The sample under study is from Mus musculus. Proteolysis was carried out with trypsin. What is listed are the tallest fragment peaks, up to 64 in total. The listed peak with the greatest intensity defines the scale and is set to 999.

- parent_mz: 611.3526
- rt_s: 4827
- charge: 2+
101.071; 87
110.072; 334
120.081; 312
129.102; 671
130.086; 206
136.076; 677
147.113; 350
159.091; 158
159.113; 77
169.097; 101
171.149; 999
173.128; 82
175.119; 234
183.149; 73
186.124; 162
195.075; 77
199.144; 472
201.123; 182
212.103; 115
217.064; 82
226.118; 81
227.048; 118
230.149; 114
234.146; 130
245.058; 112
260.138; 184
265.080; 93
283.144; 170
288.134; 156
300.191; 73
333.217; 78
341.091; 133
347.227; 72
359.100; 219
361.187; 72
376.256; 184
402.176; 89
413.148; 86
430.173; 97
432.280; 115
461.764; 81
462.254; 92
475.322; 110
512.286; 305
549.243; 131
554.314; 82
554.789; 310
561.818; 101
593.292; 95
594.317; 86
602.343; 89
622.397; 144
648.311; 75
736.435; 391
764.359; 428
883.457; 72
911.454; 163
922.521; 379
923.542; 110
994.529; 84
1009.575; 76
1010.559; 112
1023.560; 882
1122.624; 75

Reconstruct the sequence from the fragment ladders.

Precursor m/z 611.3526 at 2+ works out to 1220.691 Da neutral mass.

y ions, from the C-terminus, starting at water plus a proton (19.018):
y1 147.113: +128.095 = K
y3 376.256: +229.143 = a mass that would fit K + T
y4 475.322: +99.066 = V
y5 622.397: +147.075 = F
y6 736.435: +114.038 = N
y7 922.521: +186.086 = W
y8 1023.560: +101.039 = T
y9 1122.624: +99.064 = V
Interval from the last y ion to the full peptide (MH+): 99.07 = V

b ladder (N-terminus first), start = proton (1.007):
b2 199.144: +198.137 = a gap consistent with V + V
b3 300.191: +101.047 = T

Result: VVTWNFV[gap 229.143]K, incomplete where a mass is shown.

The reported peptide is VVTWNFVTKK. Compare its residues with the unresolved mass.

Gap 229.143 -> TK (229.143)
Its calculated mass is 1220.692 Da, and the precursor gives 1220.691.

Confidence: 0.99
Fragment annotation:
a2: 171.149
y8: 1023.560
y1-H2O: 129.102
b2: 199.144
y6: 736.435
y7: 922.521
y1: 147.113
immonium F: 120.081
y8^2: 512.286
y1-NH3: 130.086
TW-CO internal: 260.138
y3: 376.256
VT internal: 201.123
immonium W: 159.091
TW internal: 288.134
y5: 622.397
TWNF internal: 549.243
TK internal: 230.149
y4: 475.322
y9^2: 561.818
TWN internal: 402.176
precursor-H2O^2: 602.343
VT-CO internal: 173.128
y7^2: 461.764
y9: 1122.624
b3: 300.191
NFV internal: 361.187